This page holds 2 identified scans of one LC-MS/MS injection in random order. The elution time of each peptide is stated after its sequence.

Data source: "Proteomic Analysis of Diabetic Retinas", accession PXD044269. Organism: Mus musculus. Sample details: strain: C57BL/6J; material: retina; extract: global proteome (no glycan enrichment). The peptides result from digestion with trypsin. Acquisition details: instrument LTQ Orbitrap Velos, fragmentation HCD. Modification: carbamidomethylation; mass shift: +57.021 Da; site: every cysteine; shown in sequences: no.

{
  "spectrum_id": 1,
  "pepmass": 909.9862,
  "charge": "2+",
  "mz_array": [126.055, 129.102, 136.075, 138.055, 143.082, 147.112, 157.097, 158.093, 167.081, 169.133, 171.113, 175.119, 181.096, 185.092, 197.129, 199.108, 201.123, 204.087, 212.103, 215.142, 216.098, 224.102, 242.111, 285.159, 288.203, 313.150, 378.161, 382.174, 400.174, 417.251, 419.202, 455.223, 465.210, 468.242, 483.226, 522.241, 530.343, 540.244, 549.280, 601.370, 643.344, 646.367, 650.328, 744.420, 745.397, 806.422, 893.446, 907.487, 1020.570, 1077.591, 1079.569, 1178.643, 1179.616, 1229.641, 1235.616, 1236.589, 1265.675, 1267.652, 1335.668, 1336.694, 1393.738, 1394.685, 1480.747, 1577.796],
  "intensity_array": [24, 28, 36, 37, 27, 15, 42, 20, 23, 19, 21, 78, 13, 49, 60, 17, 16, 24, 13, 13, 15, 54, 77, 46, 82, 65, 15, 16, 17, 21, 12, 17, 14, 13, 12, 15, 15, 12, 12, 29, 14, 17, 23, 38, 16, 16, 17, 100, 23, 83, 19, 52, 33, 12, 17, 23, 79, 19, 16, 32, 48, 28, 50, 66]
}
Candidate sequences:
* AAVPSGASTGIYE[+14.0157]ALELR, probability 90%
Ions assigned: 136.075 is imm(Y), 143.082 is b2+, 157.097 is internal PS-CO, 158.093 is y1-NH3+, 167.081 is internal PS-H2O, 169.133 is internal VP-CO, 171.113 is internal AV, 175.119 is y1+, 185.092 is internal PS, 197.129 is internal VP, 216.098 is internal SGA, 224.102 is internal PSG-H2O, 242.111 is internal PSG, 288.203 is y2+, 313.150 is internal PSGA, 417.251 is y3+, 601.370 is y5+, 744.420 is y6+, 907.487 is y7+, 1020.570 is y8+, 1077.591 is y9+, 1178.643 is y10+, 1265.675 is y11+, 1336.694 is y12+, 1393.738 is y13+, 1480.747 is y14+, 1577.796 is y15+
tR = 31.6 min

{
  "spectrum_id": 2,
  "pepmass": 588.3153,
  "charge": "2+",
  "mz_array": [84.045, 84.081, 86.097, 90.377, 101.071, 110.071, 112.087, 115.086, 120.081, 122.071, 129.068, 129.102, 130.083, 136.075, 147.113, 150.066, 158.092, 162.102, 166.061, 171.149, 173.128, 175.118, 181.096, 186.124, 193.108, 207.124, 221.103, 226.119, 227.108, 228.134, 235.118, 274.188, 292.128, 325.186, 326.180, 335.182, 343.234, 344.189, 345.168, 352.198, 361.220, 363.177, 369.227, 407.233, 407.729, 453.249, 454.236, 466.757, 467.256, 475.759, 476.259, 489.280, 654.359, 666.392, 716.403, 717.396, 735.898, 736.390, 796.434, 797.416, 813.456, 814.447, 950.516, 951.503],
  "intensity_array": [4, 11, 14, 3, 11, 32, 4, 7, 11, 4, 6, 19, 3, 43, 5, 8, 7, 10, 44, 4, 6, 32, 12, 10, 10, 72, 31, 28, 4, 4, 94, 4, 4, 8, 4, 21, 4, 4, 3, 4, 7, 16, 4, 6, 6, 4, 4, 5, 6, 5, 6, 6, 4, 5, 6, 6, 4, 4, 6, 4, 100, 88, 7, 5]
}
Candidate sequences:
* GAPHPQVQSVR, probability 99%
Ions assigned: 84.045 is imm(Q-NH3), 101.071 is a2+, 110.071 is imm(H), 112.087 is imm(R-NH3), 129.068 is b2+, 158.092 is y1-NH3+, 175.118 is y1+, 226.119 is b3+, 274.188 is y2+, 325.186 is internal PQV, 335.182 is b7-H2O++, 345.168 is b4-H2O+, 361.220 is y3+, 363.177 is b4+, 407.233 is y7++, 453.249 is internal PQVQ, 466.757 is y8-H2O++, 475.759 is y8++, 489.280 is y4+, 716.403 is y6+, 796.434 is y7-NH3+, 813.456 is y7+, 950.516 is y8+
tR = 24.6 min